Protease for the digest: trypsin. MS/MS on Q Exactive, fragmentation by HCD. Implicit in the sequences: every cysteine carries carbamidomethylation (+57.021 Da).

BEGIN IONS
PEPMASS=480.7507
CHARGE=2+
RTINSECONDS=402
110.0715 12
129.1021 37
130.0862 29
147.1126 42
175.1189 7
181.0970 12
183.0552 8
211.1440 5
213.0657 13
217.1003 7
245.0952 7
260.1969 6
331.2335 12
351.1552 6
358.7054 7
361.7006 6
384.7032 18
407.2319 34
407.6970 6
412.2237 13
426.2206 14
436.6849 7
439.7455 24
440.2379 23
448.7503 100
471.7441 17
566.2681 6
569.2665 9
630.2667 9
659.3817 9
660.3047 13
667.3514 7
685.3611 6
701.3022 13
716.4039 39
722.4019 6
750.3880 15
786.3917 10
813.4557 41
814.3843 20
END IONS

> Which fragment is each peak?
129.1021 y1-H2O; 130.0862 y1-NH3; 147.1126 y1; 181.0970 b2-CH4SO; 217.1003 a2; 245.0952 b2; 260.1969 y2; 331.2335 y3; 351.1552 b7++; 358.7054 y7++; 407.2319 y8++; 407.6970 b8++; 448.7503 precursor-CH4SO++; 471.7441 precursor-H2O++; 566.2681 b6-CH4SO; 630.2667 b6; 659.3817 y6; 701.3022 b7; 716.4039 y7; 750.3880 b8-CH4SO; 786.3917 a8; 813.4557 y8; 814.3843 b8

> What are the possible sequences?
M(ox)PGGRDALK [99%]

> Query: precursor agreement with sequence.
Taking 480.7502 as the calculated m/z, the error equals +1.0 ppm.

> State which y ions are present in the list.
y1, y2, y3, y6, y7 and y8.